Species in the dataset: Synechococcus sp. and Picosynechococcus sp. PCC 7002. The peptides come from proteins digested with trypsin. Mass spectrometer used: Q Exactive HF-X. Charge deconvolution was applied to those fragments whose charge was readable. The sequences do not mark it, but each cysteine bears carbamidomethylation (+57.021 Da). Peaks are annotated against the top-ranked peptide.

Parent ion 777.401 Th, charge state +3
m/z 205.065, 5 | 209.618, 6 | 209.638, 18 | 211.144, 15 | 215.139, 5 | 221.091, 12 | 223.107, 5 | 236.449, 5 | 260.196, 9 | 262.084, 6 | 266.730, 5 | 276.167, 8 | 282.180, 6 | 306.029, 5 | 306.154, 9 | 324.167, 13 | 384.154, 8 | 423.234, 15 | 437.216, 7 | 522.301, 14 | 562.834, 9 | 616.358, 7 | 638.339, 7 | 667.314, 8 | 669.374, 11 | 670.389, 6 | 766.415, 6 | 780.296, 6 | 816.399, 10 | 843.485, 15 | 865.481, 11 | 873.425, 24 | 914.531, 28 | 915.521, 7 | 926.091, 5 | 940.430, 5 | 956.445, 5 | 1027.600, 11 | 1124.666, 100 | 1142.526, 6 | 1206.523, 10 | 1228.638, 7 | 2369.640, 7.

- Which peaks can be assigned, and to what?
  [(260.196, "y2"), (616.358, "y5"), (843.485, "y7"), (914.531, "y8"), (1027.600, "y9"), (1124.666, "y10"), (562.834, "y10++"), (324.167, "b3"), (423.234, "b4"), (522.301, "b5"), (669.374, "b6"), (816.399, "b7"), (873.425, "b8"), (437.216, "b8++"), (1206.523, "b11"), (306.154, "b3-H2O"), (1142.526, "b11-CH4SO"), (205.065, "M(ox)G internal"), (211.144, "PL internal"), (262.084, "GM(ox)G internal"), (282.180, "PLA internal")]

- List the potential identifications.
  VSHVVFM(ox)GM(ox)GEPLANLEQVLK, probability 0.99

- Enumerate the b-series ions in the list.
  b3, b4, b5, b6, b7, b8 and b11.

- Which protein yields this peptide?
  Probable dual-specificity RNA methyltransferase RlmN (rlmN, B1XQH8, Picosynechococcus sp.), residues 149 to 169.